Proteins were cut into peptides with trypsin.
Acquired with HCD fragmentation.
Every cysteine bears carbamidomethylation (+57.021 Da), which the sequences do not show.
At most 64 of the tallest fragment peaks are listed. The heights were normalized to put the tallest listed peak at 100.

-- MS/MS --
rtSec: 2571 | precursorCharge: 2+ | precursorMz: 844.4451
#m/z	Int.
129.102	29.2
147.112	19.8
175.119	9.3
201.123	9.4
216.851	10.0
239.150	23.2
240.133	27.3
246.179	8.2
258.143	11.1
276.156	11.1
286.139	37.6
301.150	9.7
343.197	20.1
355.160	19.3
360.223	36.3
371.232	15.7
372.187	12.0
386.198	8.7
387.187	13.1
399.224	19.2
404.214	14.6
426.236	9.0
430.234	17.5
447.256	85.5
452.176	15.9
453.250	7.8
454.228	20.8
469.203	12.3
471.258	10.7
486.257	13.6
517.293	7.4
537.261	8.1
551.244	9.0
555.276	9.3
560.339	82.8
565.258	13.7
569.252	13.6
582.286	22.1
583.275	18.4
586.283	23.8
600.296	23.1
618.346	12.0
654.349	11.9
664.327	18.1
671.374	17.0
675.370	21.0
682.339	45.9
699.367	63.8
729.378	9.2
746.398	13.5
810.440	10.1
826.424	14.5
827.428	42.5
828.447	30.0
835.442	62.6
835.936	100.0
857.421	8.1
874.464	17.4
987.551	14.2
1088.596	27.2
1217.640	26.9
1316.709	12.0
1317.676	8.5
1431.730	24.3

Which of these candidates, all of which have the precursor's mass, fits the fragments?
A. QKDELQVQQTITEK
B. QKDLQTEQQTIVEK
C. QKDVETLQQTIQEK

C. b and y ions matched in the spectrum: 5 for A, 5 for B and 15 for C.

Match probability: 99%
Annotated peaks: 129.10 = y1-H2O; 147.11 = y1; 239.15 = b2-H2O; 240.13 = b2-NH3; 258.14 = y2-H2O; 276.16 = y2; 343.20 = int KDV; 355.16 = b3-NH3; 372.19 = b3; 386.20 = y3-H2O; 387.19 = y3-NH3; 404.21 = y3; 453.25 = b4-H2O; 454.23 = b4-NH3; 471.26 = b4; 517.29 = y4; 582.29 = b5-H2O; 583.28 = b5-NH3; 600.30 = b5; 618.35 = y5; 729.38 = y6-NH3; 746.40 = y6; 835.44 = p-H2O++; 835.94 = p-NH3++; 874.46 = y7; 987.55 = y8; 1088.60 = y9; 1217.64 = y10; 1316.71 = y11; 1431.73 = y12